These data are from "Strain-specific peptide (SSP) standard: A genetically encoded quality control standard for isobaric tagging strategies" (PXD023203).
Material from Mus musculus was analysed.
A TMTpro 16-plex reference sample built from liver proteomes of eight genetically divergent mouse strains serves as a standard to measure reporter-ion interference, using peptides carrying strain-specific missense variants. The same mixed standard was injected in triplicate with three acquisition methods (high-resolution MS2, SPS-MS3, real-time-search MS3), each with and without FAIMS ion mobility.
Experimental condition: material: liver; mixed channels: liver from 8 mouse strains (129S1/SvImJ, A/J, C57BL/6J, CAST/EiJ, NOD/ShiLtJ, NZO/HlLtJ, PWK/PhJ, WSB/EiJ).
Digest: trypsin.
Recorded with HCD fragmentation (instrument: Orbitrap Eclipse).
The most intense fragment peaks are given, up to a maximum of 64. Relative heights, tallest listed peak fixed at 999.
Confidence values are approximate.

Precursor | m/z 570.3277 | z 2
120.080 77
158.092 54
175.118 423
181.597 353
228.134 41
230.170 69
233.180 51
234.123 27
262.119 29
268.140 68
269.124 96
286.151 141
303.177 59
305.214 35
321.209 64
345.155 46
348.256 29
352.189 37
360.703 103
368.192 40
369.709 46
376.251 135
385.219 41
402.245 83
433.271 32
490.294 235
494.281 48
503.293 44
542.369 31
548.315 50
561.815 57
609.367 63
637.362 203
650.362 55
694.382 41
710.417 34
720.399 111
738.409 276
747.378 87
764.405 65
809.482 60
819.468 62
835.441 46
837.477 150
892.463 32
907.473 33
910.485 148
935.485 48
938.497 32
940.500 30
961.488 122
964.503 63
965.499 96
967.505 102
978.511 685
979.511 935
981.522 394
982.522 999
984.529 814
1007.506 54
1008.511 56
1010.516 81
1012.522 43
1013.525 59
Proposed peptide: [+304.2071]-ANFTVQR - high, 99%
Precursor mass error: -1.0 ppm; Intensity explained: 30%; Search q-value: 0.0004; Protein match: Glycine N-acyltransferase-like protein Keg1 (Keg1, Q9DCY0); Protein positions: 267-273; Species: Mus musculus; Measured neutral mass: 1138.641 Da
Explained peaks: 175.12 is y1 +R, 303.18 is y2 +Q, 402.25 is y3 +V, 503.29 is y4 +T, 650.36 is y5 +F, 764.41 is y6 +N, 376.25 is b1 +[+304.2071]-A, 490.29 is b2 +N, 637.36 is b3 +F, 738.41 is b4 +T, 837.48 is b5 +V, 158.09 is y1-NH3, 286.15 is y2-NH3, 385.22 is y3-NH3, 747.38 is y6-NH3, 720.40 is b4-H2O, 819.47 is b5-H2O, 348.26 is a1, 609.37 is a3, 710.42 is a4, 809.48 is a5, 561.82 is p-NH3²⁺, 120.08 is F immonium, 305.21 is cleaved tag